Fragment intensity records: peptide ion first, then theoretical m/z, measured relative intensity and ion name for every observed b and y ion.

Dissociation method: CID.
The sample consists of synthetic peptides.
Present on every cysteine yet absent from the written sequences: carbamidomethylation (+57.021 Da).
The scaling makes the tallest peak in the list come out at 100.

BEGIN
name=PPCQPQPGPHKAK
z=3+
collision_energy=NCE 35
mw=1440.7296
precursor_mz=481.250
mass       Abundance  Ion
147.113    2.93       y1
195.113    3.25       b2
218.150    6.70       y2
242.156    2.09       y4^2+
290.682    17.98      y5^2+
319.193    3.92       y6^2+
346.245    18.12      y3
355.143    61.96      b3
367.719    49.51      y7^2+
483.202    7.01       b4
483.304    7.01       y4
544.304    9.50       y10^2+
548.753    13.76      b10^2+
580.255    38.33      b5
580.357    38.33      y5
612.801    27.54      b11^2+
624.319    9.92       y11^2+
637.378    16.02      y6
648.319    31.42      b12^2+
708.313    73.34      b6
734.431    100.00     y7
805.366    0.56       b7
862.388    9.81       b8
862.489    9.81       y8
959.440    0.92       b9
959.542    0.92       y9
END

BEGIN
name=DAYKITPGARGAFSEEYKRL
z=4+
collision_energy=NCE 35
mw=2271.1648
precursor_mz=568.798
mass       Abundance  Ion
187.071    4.45       b2
193.792    0.08       y4^3+
208.653    0.41       y3^2+
239.618    0.18       b4^2+
279.820    0.06       y6^3+
288.203    6.61       y2
290.184    29.03      y4^2+
296.160    0.15       b5^2+
350.135    5.77       b3
354.706    5.97       y5^2+
358.529    0.23       b10^3+
377.537    0.65       b11^3+
381.533    0.57       y9^3+
395.211    0.32       b7^2+
400.540    0.45       y10^3+
401.216    0.54       b12^3+
416.298    16.66      y3
419.227    2.48       y6^2+
423.721    1.00       b8^2+
450.238    0.69       b13^3+
452.574    0.68       y11^3+
459.240    0.49       b9^2+
462.743    4.20       y7^2+
476.253    2.26       y12^3+
478.230    5.83       b4
479.249    2.74       b14^3+
495.260    1.86       y13^3+
536.277    32.25      y8^2+
561.293    4.27       y15^3+
565.278    0.03       b16^3+
571.796    0.23       y9^2+
579.361    23.83      y4
591.314    10.16      b5
601.320    4.04       b12^2+
619.632    1.25       b17^3+
662.330    2.63       b18^3+
674.854    9.36       b13^2+
678.357    1.13       y11^2+
692.361    7.40       b6
708.404    17.08      y5
714.364    4.79       b19^3+
718.370    12.54      b14^2+
719.720    2.97       y19^3+
742.386    9.89       y13^2+
782.891    34.23      b15^2+
790.913    100.00     y14^2+
837.446    3.65       y6
841.436    33.76      y15^2+
846.436    2.01       b8
847.413    31.37      b16^2+
897.979    25.83      y16^2+
917.473    0.48       b9
924.479    1.51       y7
928.944    0.58       b17^2+
962.026    0.27       y17^2+
1043.558   0.11       y18^2+
1071.547   0.35       y8
1073.574   0.22       b10
1079.076   0.01       y19^2+
1130.595   0.05       b11
1142.584   0.07       y9
1199.605   0.18       y10
1201.632   0.15       b12
1348.701   0.01       b13
1435.733   0.04       b14
1564.775   0.01       b15
1580.818   0.01       y14
END

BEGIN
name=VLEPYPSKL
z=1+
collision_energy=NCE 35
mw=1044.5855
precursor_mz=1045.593
mass       Abundance  Ion
342.202    0.38       b3
347.229    1.92       y3
439.255    0.75       b4
444.282    55.32      y4
602.318    5.69       b5
607.345    4.82       y5
699.371    2.01       b6
704.398    100.00     y6
786.403    4.17       b7
833.440    4.86       y7
914.498    9.08       b8
946.524    2.81       y8
END

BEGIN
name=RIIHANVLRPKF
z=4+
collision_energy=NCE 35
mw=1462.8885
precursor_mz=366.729
mass       Abundance  Ion
147.594    0.05       y2^2+
166.086    35.06      y1
174.117    0.29       b4^3+
183.117    1.85       y4^3+
192.142    0.26       b3^2+
196.121    0.82       y3^2+
235.810    0.23       b6^3+
260.671    83.89      b4^2+
270.192    17.93      b2
274.171    0.54       y4^2+
291.848    0.51       y7^3+
294.181    1.31       y2
296.190    23.12      b5^2+
306.527    2.00       b8^3+
315.527    1.35       y8^3+
330.713    5.10       y5^2+
353.211    47.19      b6^2+
358.561    50.63      b9^3+
361.214    0.34       y9^3+
380.247    12.65      y6^2+
383.277    100.00     b3
390.912    26.39      b10^3+
391.234    26.39      y3
402.746    27.32      b7^2+
437.269    16.04      y7^2+
459.288    12.78      b8^2+
472.787    75.63      y8^2+
520.335    28.22      b4
537.338    9.19       b9^2+
541.317    29.54      y9^2+
547.335    10.81      y4
585.865    1.47       b10^2+
591.373    2.88       b5
597.859    2.86       y10^2+
654.401    1.19       y11^2+
660.419    18.84      y5
705.415    1.21       b6
759.488    6.15       y6
804.484    0.45       b7
873.531    0.90       y7
917.568    0.02       b8
944.568    0.15       y8
END

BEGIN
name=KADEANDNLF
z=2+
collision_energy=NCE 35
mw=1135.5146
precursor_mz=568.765
mass       Abundance  Ion
166.086    11.63      y1
200.139    0.81       b2
258.127    0.03       b5^2+
279.170    5.56       y2
315.148    2.14       b6^2+
315.166    2.14       b3
372.662    0.19       b7^2+
393.213    1.59       y3
429.683    8.61       b8^2+
444.209    5.37       b4
486.225    100.00     b9^2+
508.240    3.29       y4
515.246    6.14       b5
622.283    3.44       y5
629.289    5.73       b6
693.320    2.72       y6
744.316    4.26       b7
822.363    1.61       y7
858.359    25.78      b8
937.390    2.00       y8
971.443    86.57      b9
1008.427   0.02       y9
END

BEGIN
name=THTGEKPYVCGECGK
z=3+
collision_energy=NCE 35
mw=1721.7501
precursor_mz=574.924
mass       Abundance  Ion
170.584    0.03       b3^2+
204.134    0.98       y2
239.114    27.81      b2
247.107    0.05       y4^2+
263.616    0.12       b5^2+
275.618    0.02       y5^2+
340.162    3.86       b3
355.633    1.58       y6^2+
364.165    4.58       y3
376.190    0.33       b7^2+
397.183    0.27       b4
405.168    1.26       y7^2+
486.699    0.19       y8^2+
493.208    1.59       y4
507.256    3.70       b9^2+
526.226    1.57       b5
535.226    0.20       y9^2+
550.229    6.16       y5
587.271    0.83       b10^2+
599.273    6.23       y10^2+
615.782    0.31       b11^2+
654.321    2.48       b6
663.794    0.91       y11^2+
680.304    1.86       b12^2+
692.305    42.07      y12^2+
710.260    10.91      y6
742.829    100.00     y13^2+
751.373    0.99       b7
760.319    2.47       b13^2+
788.830    4.28       b14^2+
809.328    5.73       y7
811.359    1.18       y14^2+
914.437    0.58       b8
972.391    1.14       y8
1013.505   0.63       b9
1069.444   6.64       y9
1197.539   0.43       y10
1326.582   0.03       y11
END

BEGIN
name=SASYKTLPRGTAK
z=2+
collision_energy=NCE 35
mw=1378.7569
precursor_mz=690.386
mass       Abundance  Ion
218.150    0.55       y2
246.108    3.47       b3
315.190    0.14       y6^2+
319.198    0.49       y3
376.203    2.59       b7^2+
376.219    2.59       y4
409.172    4.10       b4
422.256    1.67       y8^2+
486.303    10.54      y9^2+
502.780    2.71       b9^2+
531.291    0.44       b10^2+
532.320    2.67       y5
537.267    6.34       b5
567.835    19.38      y10^2+
581.814    2.80       b11^2+
611.351    38.84      y11^2+
617.333    20.69      b12^2+
629.373    55.81      y6
638.314    14.32      b6
646.870    3.43       y12^2+
742.457    33.20      y7
751.398    14.28      b7
843.505    100.00     y8
848.451    1.00       b8
971.600    27.47      y9
1004.552   4.03       b9
1061.574   0.76       b10
1134.663   3.58       y10
1162.621   1.68       b11
1221.695   1.98       y11
1233.659   3.39       b12
END

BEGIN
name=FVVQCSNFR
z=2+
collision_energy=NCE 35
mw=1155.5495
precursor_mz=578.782
mass       Abundance  Ion
175.119    2.07       y1
247.144    42.26      b2
262.135    0.05       y4^2+
322.187    8.59       y2
342.150    0.33       y5^2+
346.213    15.94      b3
406.179    7.92       y6^2+
436.230    7.33       y3
455.714    89.36      y7^2+
474.271    10.69      b4
505.248    2.50       y8^2+
523.262    22.11      y4
634.302    7.17       b5
683.293    63.43      y5
721.334    3.55       b6
811.352    80.03      y6
835.377    4.12       b7
910.420    100.00     y7
982.445    3.98       b8
1009.488   1.42       y8
END

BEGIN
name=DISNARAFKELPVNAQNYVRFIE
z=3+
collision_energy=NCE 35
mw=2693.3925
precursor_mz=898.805
mass       Abundance  Ion
261.145    2.10       y2
316.150    3.42       b3
329.169    0.89       b6^2+
332.195    0.71       y5^2+
408.213    1.80       y3
430.193    1.97       b4
438.222    1.79       b8^2+
501.230    7.89       b5
502.270    6.94       b9^2+
534.777    2.56       y8^2+
564.314    55.84      y4
566.791    21.05      b10^2+
570.296    2.29       y9^2+
623.333    48.14      b11^2+
627.317    2.32       y10^2+
657.331    27.51      b6
663.382    34.40      y5
671.859    4.83       b12^2+
676.852    2.81       y11^2+
721.394    31.40      b13^2+
725.378    44.65      y12^2+
728.369    18.03      b7
778.415    27.28      b14^2+
781.920    10.40      y13^2+
813.934    33.22      b15^2+
826.446    43.54      y6
846.441    8.84       y14^2+
875.437    63.90      b8
877.963    22.62      b16^2+
910.489    9.47       y15^2+
934.984    22.83      b17^2+
940.489    67.43      y7
984.023    2.96       y16^2+
1003.532   29.45      b9
1016.516   16.58      b18^2+
1019.541   13.28      y17^2+
1066.050   25.77      b19^2+
1068.547   55.39      y8
1097.592   6.30       y18^2+
1132.575   33.24      b10
1139.584   54.86      y9
1144.101   19.68      b20^2+
1217.635   50.26      b21^2+
1233.648   16.53      y21^2+
1245.659   100.00     b11
1253.627   81.79      y10
1274.177   8.91       b22^2+
1342.711   1.98       b12
1352.696   13.10      y11
1441.780   6.80       b13
1449.749   77.22      y12
1555.823   1.28       b14
1562.833   8.23       y13
1626.860   0.89       b15
1691.875   2.96       y14
1754.918   0.06       b16
1819.970   0.16       y15
1868.961   0.11       b17
END

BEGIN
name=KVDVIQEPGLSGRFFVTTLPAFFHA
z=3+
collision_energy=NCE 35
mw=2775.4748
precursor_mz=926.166
mass       Abundance  Ion
278.179    0.26       b5^2+
342.208    0.46       b6^2+
343.198    3.55       b3
345.174    0.50       y6^2+
374.182    6.45       y3
442.266    4.47       b4
452.240    1.93       y8^2+
455.256    1.46       b8^2+
521.251    4.32       y4
540.308    1.84       b10^2+
552.298    1.15       y10^2+
555.350    8.70       b5
592.288    2.50       y5
612.335    1.80       b12^2+
625.832    2.16       y11^2+
683.409    6.32       b6
689.341    38.50      y6
690.386    13.26      b13^2+
699.366    3.20       y12^2+
763.920    2.35       b14^2+
777.417    4.77       y13^2+
802.425    15.58      y7
812.451    29.59      b7
837.454    34.16      b15^2+
849.444    7.53       y15^2+
886.988    29.27      b16^2+
903.472    15.81      y8
909.504    9.80       b8
937.512    6.26       b17^2+
966.525    2.77       b9
983.023    100.00     y18^2+
988.036    7.48       b18^2+
1004.520   8.64       y9
1044.578   52.39      b19^2+
1047.544   15.64      y19^2+
1079.609   5.44       b10
1103.588   22.41      y10
1111.573   40.84      y20^2+
1128.623   22.64      b21^2+
1166.642   2.75       b11
1168.115   54.88      y21^2+
1202.157   18.85      b22^2+
1217.650   30.69      y22^2+
1223.663   2.87       b12
1250.657   3.00       y11
1275.163   97.46      y23^2+
1275.691   97.46      b23^2+
1324.697   24.88      y24^2+
1344.221   0.37       b24^2+
1379.764   2.28       b13
1397.725   1.90       y12
1526.833   0.42       b14
1553.826   0.30       y13
1610.848   0.52       y14
1673.901   0.53       b15
1697.880   0.53       y15
1772.969   0.07       b16
1867.985   0.73       y17
1965.038   1.04       y18
END

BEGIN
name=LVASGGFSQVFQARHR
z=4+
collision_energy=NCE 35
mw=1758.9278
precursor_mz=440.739
mass       Abundance  Ion
156.765    1.07       y3^3+
175.119    2.45       y1
180.444    0.29       y4^3+
213.160    21.90      b2
223.130    0.51       y5^3+
270.162    1.55       y4^2+
272.153    1.39       y6^3+
284.197    3.71       b3
305.175    3.24       y7^3+
312.178    2.04       y2
334.191    2.49       y5^2+
347.862    4.59       y8^3+
371.229    7.25       b4
407.725    75.68      y6^2+
425.895    11.09      y10^3+
444.902    0.20       y11^3+
457.259    56.01      y7^2+
463.909    3.63       y12^3+
468.279    2.30       y3
485.272    7.99       b6
492.920    9.75       y13^3+
516.599    100.00     y14^3+
521.289    37.96      y8^2+
529.279    3.12       b15^3+
539.316    4.28       y4
549.622    6.23       y15^3+
564.805    24.46      y9^2+
632.340    12.44      b7
638.339    3.04       y10^2+
666.850    1.84       y11^2+
667.375    1.43       y5
695.360    11.67      y12^2+
719.372    1.95       b8
724.886    0.48       b14^2+
738.876    1.10       y13^2+
774.395    0.12       y14^2+
793.415    0.08       b15^2+
814.443    0.09       y6
847.431    8.78       b9
946.499    0.49       b10
1093.568   0.07       b11
END

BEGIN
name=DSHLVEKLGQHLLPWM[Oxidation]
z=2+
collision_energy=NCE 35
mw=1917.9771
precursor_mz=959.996
mass       Abundance  Ion
340.125    2.70       b3
352.133    3.16       y2
449.185    46.58      y3
453.209    5.37       b4
490.264    0.15       b9^2+
499.250    2.61       y8^2+
552.278    6.35       b5
554.293    0.28       b10^2+
562.269    8.65       y4
675.353    1.16       y5
679.365    2.08       b12^2+
681.320    6.27       b6
684.361    0.40       y11^2+
733.895    0.16       y12^2+
735.907    6.76       b13^2+
784.433    4.03       b14^2+
790.437    3.06       y13^2+
809.415    3.46       b7
812.412    6.48       y6
858.966    5.62       y14^2+
877.473    16.66      b15^2+
902.482    11.16      y15^2+
922.499    8.07       b8
940.471    0.81       y7
979.521    1.89       b9
997.492    6.95       y8
1107.579   5.52       b10
1110.576   5.71       y9
1238.671   5.38       y10
1244.638   4.27       b11
1357.722   13.92      b12
1367.714   7.54       y11
1466.782   4.95       y12
1470.806   100.00     b13
1567.859   0.83       b14
1579.866   1.18       y13
1753.938   0.40       b15
END